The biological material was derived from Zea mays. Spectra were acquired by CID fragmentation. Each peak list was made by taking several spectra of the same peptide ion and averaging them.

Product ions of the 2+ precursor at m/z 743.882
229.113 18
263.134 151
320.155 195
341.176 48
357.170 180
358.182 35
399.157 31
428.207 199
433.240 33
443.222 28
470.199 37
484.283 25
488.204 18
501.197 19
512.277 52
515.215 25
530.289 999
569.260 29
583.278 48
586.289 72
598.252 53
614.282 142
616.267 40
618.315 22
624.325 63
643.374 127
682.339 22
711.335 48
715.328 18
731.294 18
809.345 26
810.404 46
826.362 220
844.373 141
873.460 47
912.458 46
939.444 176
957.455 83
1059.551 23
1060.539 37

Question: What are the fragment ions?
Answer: 263.134 = y2; 320.155 = y3; 433.240 = y4; 530.289 = y5; 643.374 = y6; 873.460 = y8; 1059.551 = y9; 229.113 = b2; 357.170 = b3; 428.207 = b4; 614.282 = b5; 844.373 = b7; 957.455 = b8; 826.362 = b7-H2O; 939.444 = b8-H2O; 586.289 = a5; 488.204 = AWET internal; 515.215 = QAWE internal

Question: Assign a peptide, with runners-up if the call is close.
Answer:
1. DIQAWETIPLGPF - confident

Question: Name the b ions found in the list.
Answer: b2, b3, b4, b5, b7 and b8.

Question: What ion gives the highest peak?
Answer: That peak, m/z 530.289, is y5: the last 5 residues (PLGPF), charge 1+.

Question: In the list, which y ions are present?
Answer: y2, y3, y4, y5, y6, y8 and y9.

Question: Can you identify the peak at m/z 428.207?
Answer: The signal at m/z 428.207 is annotated b4: the first 4 residues (DIQA), charge 1+.